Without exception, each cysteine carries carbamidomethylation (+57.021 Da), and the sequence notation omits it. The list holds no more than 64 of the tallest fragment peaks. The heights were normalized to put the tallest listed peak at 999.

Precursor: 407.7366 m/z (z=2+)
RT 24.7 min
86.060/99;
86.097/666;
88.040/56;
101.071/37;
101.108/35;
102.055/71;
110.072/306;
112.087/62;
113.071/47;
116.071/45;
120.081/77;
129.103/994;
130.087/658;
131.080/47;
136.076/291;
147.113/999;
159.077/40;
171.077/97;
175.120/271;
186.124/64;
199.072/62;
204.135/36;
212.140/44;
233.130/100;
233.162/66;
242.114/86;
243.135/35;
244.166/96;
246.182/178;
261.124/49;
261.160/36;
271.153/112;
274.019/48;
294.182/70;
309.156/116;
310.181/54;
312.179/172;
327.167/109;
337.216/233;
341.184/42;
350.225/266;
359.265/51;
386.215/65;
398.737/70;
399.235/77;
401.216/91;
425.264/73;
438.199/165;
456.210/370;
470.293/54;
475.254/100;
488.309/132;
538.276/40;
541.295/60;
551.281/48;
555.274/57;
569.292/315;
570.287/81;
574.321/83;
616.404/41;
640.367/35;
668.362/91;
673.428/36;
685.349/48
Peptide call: (+26)-DGKEIVK
Certainty: very likely, 85%
Modified residues: an acetaldehyde adduct on the N-terminus
Precursor error: -1.2 ppm
Bonds covered: 6 of 6
Observed mass: 813.459 Da
Peaks accounted for: imm(L/I) (86.097) | imm(D) (88.040) | imm(K) (101.108) | imm(E) (102.055) | y1-H2O+ (129.103) | y1-NH3+ (130.087) | y1+ (147.113) | a2+ (171.077) | internal GK (186.124) | b2+ (199.072) | internal EI (243.135) | y2+ (246.182) | b3-H2O+ (309.156) | b3+ (327.167) | y6++ (337.216) | y3+ (359.265) | b4-H2O+ (438.199) | b4+ (456.210) | y4-H2O+ (470.293) | y4+ (488.309) | b5-H2O+ (551.281) | b5+ (569.292) | y5+ (616.404) | a6+ (640.367) | b6+ (668.362) | y6+ (673.428)

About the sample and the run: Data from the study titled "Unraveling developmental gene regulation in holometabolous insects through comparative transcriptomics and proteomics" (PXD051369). Sample source (organism): Bombyx mori. Experimental condition: material: whole animal; time: pupa, day 3 post-pupation; stage: pupa. Proteolysis: trypsin. Data were collected with HCD fragmentation on Orbitrap Exploris 480.